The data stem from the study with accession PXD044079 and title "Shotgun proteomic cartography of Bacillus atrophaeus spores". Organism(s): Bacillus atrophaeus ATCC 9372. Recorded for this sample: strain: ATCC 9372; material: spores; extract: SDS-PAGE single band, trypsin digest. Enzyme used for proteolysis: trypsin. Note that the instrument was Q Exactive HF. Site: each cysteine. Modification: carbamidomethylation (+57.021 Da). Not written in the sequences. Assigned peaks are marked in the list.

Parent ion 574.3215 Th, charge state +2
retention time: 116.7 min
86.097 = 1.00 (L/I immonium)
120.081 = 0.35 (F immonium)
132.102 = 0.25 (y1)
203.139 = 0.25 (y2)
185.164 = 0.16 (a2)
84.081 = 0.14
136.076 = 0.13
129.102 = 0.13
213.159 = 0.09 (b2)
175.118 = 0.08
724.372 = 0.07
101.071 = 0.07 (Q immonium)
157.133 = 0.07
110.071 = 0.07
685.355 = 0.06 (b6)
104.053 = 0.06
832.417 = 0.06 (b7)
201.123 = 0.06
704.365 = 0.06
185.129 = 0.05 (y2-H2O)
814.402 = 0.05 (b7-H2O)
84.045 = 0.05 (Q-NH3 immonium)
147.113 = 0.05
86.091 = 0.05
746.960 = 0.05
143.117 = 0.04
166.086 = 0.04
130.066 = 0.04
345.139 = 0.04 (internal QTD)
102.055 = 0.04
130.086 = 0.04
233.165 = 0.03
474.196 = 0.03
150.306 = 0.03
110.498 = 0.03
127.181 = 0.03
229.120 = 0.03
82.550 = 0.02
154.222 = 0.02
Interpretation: VLQTDQFLAL
Probability: 0.99
Explained intensity: 64%
Cleavages seen: 5 of 9
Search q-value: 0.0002
From protein: YugO (BATR1942_13505, A0ABM5M0N5)
Residues: 319-328
Organism: Bacillus atrophaeus
Neutral mass: 1146.628 Da